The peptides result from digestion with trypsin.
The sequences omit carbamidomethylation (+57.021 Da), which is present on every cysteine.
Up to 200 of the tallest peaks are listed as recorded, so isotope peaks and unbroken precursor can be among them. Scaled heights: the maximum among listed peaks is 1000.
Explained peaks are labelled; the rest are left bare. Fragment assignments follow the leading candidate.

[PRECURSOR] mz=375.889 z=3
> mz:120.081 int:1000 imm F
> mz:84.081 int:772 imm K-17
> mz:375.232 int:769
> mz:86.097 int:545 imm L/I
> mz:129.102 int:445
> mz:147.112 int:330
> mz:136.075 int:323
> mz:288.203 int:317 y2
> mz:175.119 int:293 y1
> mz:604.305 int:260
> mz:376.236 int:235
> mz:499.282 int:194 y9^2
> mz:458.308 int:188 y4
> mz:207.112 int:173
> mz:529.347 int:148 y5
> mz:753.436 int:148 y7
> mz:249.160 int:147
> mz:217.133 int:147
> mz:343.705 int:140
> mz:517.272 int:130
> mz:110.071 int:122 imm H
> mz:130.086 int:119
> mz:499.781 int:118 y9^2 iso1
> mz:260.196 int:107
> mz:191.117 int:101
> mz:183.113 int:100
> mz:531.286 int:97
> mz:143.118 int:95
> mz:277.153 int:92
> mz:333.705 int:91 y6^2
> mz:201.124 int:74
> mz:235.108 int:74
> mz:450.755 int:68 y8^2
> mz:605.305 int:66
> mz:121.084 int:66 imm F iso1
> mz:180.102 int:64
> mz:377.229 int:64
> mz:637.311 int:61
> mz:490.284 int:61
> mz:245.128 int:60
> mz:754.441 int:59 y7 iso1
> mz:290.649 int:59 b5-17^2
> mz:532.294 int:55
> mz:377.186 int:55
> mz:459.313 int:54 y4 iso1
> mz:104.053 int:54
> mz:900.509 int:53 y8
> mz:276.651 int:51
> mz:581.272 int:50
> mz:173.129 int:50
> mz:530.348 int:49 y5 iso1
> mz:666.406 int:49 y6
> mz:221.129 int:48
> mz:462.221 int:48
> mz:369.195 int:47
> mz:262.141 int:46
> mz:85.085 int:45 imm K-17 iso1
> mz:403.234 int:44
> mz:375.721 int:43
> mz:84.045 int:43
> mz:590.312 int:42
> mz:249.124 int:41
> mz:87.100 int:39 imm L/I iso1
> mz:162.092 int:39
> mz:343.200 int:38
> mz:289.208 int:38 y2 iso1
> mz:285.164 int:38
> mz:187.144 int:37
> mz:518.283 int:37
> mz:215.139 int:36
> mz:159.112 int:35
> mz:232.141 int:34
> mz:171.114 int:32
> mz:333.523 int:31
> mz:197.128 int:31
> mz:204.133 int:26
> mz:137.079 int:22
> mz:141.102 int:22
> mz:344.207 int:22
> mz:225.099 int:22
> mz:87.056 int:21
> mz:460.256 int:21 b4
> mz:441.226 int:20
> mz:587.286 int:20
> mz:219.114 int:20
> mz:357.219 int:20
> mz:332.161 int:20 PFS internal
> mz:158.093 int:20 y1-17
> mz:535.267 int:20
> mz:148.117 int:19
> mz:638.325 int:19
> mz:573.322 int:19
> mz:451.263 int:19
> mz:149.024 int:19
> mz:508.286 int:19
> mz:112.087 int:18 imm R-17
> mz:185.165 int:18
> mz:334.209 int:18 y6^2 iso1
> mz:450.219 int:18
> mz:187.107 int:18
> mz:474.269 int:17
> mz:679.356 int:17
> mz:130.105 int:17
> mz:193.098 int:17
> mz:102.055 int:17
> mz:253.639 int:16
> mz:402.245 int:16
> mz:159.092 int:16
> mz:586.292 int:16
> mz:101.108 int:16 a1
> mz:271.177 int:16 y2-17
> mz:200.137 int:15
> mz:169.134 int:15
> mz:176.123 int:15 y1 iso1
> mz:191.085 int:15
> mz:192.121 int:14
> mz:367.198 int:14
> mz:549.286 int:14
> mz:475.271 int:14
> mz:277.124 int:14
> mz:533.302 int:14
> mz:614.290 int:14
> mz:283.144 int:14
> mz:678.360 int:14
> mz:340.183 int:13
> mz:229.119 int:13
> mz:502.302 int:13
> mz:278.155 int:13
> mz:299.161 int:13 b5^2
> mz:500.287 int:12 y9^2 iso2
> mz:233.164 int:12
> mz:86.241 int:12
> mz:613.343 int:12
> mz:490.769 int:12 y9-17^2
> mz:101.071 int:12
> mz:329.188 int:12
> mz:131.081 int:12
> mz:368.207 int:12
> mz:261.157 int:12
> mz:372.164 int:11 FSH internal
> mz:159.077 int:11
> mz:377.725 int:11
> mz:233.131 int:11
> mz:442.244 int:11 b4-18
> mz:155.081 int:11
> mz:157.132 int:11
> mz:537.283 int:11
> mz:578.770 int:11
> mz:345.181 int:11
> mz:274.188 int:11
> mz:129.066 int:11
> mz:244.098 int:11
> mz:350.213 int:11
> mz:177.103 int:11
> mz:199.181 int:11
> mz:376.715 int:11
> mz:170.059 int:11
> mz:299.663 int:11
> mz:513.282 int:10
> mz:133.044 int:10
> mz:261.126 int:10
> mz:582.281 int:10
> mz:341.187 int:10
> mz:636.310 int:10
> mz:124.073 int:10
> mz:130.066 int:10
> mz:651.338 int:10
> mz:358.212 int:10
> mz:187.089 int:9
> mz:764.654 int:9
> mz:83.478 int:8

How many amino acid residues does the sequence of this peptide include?
The peptide has 10 residues.

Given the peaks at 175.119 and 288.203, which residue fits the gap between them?
Gap of 113.084 observed, consistent with residue mass 113.084 for leucine or isoleucine (L/I).

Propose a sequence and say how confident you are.
KPFSHAGIIR, confident

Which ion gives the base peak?
At m/z 120.081: imm F, corresponding to the immonium ion of phenylalanine.